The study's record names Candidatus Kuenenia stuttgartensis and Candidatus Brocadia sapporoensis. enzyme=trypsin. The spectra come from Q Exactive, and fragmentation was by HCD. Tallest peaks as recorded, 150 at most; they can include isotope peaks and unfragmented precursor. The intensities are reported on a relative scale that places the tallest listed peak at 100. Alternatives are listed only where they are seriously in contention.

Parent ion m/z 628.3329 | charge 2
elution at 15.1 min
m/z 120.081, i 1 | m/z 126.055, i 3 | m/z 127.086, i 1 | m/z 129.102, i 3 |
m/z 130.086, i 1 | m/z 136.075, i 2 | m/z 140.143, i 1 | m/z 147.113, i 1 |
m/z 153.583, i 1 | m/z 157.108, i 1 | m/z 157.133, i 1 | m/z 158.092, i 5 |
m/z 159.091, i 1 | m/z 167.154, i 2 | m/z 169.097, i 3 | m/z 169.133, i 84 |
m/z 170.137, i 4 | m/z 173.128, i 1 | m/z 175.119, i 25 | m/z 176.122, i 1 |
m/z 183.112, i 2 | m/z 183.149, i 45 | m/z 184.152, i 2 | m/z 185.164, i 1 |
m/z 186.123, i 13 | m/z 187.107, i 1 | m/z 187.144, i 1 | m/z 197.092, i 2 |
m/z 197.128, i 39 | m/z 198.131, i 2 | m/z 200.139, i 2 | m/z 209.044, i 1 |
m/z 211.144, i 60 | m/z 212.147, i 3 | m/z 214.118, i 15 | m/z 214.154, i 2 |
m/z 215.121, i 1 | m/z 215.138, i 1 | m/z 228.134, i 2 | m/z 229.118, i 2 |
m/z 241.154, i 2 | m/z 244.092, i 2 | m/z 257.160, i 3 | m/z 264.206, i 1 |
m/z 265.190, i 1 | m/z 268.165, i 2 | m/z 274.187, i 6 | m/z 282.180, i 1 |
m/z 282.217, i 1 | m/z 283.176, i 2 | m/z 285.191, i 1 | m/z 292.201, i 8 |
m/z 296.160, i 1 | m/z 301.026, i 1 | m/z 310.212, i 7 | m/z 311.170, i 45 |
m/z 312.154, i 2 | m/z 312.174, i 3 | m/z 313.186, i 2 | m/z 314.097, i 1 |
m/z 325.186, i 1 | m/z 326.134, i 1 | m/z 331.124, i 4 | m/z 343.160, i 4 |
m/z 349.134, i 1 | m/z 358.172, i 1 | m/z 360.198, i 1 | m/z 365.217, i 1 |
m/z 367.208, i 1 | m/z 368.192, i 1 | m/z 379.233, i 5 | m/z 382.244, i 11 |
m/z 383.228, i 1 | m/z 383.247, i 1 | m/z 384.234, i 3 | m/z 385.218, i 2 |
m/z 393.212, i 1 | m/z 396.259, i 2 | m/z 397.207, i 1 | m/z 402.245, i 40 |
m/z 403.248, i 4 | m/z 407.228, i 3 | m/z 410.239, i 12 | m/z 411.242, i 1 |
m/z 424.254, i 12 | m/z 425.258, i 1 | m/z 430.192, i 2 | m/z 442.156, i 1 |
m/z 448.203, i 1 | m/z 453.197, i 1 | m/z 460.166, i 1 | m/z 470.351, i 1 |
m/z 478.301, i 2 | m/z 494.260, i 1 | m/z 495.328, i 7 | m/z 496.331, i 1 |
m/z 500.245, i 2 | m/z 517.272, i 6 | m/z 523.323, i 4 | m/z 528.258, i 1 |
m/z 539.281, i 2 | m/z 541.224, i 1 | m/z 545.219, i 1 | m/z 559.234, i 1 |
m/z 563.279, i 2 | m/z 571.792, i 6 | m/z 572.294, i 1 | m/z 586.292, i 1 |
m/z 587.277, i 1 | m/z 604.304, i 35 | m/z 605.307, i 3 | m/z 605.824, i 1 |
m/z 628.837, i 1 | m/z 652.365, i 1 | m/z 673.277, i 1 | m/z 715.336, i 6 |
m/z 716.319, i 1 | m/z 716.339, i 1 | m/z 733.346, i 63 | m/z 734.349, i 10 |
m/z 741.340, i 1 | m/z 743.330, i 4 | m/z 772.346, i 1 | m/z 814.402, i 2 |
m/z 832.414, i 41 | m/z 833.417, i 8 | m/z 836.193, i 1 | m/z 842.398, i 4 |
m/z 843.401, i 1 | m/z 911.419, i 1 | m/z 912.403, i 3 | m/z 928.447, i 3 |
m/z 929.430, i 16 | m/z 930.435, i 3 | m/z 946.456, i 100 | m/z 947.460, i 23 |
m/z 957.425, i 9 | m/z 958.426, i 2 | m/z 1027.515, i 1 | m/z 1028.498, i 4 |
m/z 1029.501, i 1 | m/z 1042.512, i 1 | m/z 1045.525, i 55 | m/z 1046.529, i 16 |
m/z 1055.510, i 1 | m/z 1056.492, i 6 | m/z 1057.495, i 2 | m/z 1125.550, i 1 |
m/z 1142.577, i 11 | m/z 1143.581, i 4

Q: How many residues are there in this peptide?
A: The peptide is 11 residues long.

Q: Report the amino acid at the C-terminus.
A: Arginine (R)

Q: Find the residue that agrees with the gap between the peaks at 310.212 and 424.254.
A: Measured gap 114.042 versus residue mass 114.043: a match to asparagine (N).

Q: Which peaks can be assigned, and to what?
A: y8 = 946.456; PV-CO internal = 169.133; y6 = 733.346; b2 = 211.144; y9 = 1045.525; PVN internal = 311.170; a2 = 183.149; y7 = 832.414; y3 = 402.245; PV internal = 197.128; y5 = 604.304; y1 = 175.119; y8 M+1 = 947.460; y8-NH3 = 929.430; y9 M+1 = 1046.529; VN internal = 214.118; VN-CO internal = 186.123; PVNV internal = 410.239; b4 = 424.254; y10 = 1142.577; y6 M+1 = 734.349; y7 M+1 = 833.417; b3-H2O = 292.201; b3 = 310.212; a5 = 495.328; y4 = 517.272; y6-H2O = 715.336; y2 = 274.187; y10(2+) = 571.792; y1-NH3 = 158.092; SDQ internal = 331.124; y3 M+1 = 403.248; NVE internal = 343.160; b5 = 523.323; y10 M+1 = 1143.581; PV-CO internal M+1 = 170.137; y9-NH3 = 1028.498; y5 M+1 = 605.307; b4-NH3 = 407.228; y8-H2O = 928.447; b2 M+1 = 212.147; y8-NH3 M+1 = 930.435; y2-NH3 = 257.160; y3-H2O = 384.234; PVN internal M+1 = 312.174; PVNVE internal = 539.281; y3-NH3 = 385.218; a2 M+1 = 184.152; DQ internal = 244.092; VE internal = 229.118; QV-CO internal = 200.139; y10-NH3(2+) = 563.279; QV internal = 228.134; VNV internal = 313.186; y4-NH3 = 500.245; y7-H2O = 814.402; NVES internal = 430.192; PV internal M+1 = 198.131; a4 = 396.259; y5-NH3 = 587.277; y6-NH3 = 716.319; y9-H2O = 1027.515; a3 = 282.217; b4 M+1 = 425.258; ESDQ internal = 460.166; y10(2+) M+1 = 572.294; b6 = 652.365; y1-H2O = 157.108; y9-NH3 M+1 = 1029.501; y10-NH3 = 1125.550; a5 M+1 = 496.331; VN internal M+1 = 215.121; y6-H2O(2+) = 358.172; y5-H2O = 586.292; PVNV internal M+1 = 411.242; y6-H2O M+1 = 716.339; y1 M+1 = 176.122

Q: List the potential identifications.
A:
1) LPVNVESDQVR: near certain

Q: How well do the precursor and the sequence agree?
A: With a calculated m/z of 628.3357, the error comes to -4.4 ppm.

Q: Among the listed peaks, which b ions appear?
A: b2, b3, b4, b5 and b6.

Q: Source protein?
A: SHSP domain-containing protein (KsCSTR_24860, A0A2C9CLU0, Kuenenia stuttgartiensis), residues 104 to 114 (shared; other genes: 1).